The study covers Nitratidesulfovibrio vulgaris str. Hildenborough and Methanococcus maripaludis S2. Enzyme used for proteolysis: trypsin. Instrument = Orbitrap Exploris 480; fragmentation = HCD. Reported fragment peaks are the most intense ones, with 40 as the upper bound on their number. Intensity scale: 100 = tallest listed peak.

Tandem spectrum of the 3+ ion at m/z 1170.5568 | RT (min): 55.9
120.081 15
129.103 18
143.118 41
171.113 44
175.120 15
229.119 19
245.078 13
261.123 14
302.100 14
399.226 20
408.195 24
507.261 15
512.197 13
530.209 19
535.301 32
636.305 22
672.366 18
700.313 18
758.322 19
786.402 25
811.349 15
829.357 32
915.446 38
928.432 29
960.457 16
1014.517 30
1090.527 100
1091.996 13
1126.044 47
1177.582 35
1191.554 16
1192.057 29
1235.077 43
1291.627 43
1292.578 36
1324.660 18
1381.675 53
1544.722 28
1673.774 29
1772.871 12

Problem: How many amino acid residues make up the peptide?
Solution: 31 amino acid residues.

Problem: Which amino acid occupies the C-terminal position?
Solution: Arginine, R.

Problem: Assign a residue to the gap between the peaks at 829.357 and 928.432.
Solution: A gap of 99.075 fits valine (V), residue mass 99.068.

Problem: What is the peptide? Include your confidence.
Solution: AVLDEGDEVLSMAPYFVEYGFYVENHGGVFR
Assignment confidence: secure, 99%

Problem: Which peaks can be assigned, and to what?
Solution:
imm. F: 120.081
a2: 143.118
b2: 171.113
y1: 175.120
int(LD): 229.119
int(DE): 245.078
int(PY): 261.123
int(DEG): 302.100
b4: 399.226
int(PYF): 408.195
int(PYFV): 507.261
y5: 535.301
int(PYFVE): 636.305
y6: 672.366
b7: 700.313
y7: 786.402
b8-H2O: 811.349
b8: 829.357
y8: 915.446
b9: 928.432
y16 2+: 960.457
y9: 1014.517
y18 2+: 1090.527
y19 2+: 1126.044
y10: 1177.582
y20 2+: 1191.554
y20 2+ 13C: 1192.057
y21 2+: 1235.077
y22 2+: 1291.627
y11: 1324.660
y12: 1381.675
y13: 1544.722
y14: 1673.774
y15: 1772.871

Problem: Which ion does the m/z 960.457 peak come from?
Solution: That peak, m/z 960.457, is y16 2+: the last 16 residues (FVEYGFYVENHGGVFR), charge 2+.